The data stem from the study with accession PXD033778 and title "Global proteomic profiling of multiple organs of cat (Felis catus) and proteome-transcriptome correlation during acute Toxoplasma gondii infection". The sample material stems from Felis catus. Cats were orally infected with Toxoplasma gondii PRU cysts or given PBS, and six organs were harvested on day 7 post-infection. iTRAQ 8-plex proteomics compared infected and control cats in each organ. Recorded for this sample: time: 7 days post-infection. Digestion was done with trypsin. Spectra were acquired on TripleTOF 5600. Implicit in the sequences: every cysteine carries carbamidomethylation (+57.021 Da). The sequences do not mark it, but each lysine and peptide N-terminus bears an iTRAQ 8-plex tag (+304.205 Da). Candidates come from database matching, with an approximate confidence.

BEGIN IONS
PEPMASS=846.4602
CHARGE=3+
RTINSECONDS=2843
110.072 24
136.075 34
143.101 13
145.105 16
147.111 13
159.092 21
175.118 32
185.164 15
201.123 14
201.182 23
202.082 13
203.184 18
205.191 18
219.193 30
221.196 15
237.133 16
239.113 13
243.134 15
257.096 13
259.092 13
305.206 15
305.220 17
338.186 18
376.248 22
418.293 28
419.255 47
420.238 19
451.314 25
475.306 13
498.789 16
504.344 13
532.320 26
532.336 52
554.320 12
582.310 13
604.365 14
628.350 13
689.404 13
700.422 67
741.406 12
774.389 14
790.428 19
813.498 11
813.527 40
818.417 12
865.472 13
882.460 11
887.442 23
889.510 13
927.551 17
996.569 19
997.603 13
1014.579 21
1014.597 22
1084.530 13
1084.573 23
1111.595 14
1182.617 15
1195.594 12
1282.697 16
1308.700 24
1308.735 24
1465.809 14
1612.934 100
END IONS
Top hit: NLPAINSLEVAGDIQLTHVQT
Est. probability: 0.90
PTMs: only the fixed ones
Formula: C104[13C]7H185N30[15N]O36
Calculated monoisotopic mass: 2536.3804 Da
Mass error: -8.5 ppm
Matched intensity: 26%
Protein's organism: Felis catus
Precursor neutral mass: 2536.359 Da
Residues whose order the peaks leave open: P3-A4, L8-V10, G12-T21
Peaks accounted for:
ion	m/z
imm(H)	110.072
b1	419.255
a2	504.344
b2	532.336
b4	700.422
b5	813.527
b6	927.551
b7-H2O	996.569
b7	1014.597
y10	1111.595
y11	1182.617
b12-H2O	1465.809